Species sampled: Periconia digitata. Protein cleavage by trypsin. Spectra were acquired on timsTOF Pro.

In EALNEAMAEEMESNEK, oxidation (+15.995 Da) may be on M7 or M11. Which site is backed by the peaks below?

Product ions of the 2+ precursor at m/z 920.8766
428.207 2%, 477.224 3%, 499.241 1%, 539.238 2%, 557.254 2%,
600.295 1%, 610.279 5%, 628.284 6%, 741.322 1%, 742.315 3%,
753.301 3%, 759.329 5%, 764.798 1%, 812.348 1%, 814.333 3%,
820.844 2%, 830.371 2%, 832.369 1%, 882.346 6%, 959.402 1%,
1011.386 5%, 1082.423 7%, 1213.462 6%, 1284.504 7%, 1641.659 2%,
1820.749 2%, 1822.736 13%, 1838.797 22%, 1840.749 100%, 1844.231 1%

Localization to M11 is in line with b7 at 759.329, y7 at 882.346 and y9 at 1082.423; localization to M7 is not. The modification is located at M11, i.e. EALNEAMAEEM(+15.99)ESNEK.

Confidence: very strong
Interpreted peaks:
428.207: b4
477.224: y4
539.238: b5-18
557.254: b5
600.295: a6
610.279: b6-18
628.284: b6
741.322: b7-18
742.315: b7-17
753.301: y6
759.329: b7
812.348: b8-18
820.844: y14^2+
830.371: b8
882.346: y7
959.402: b9
1011.386: y8
1082.423: y9
1213.462: y10
1284.504: y11
1840.749: prec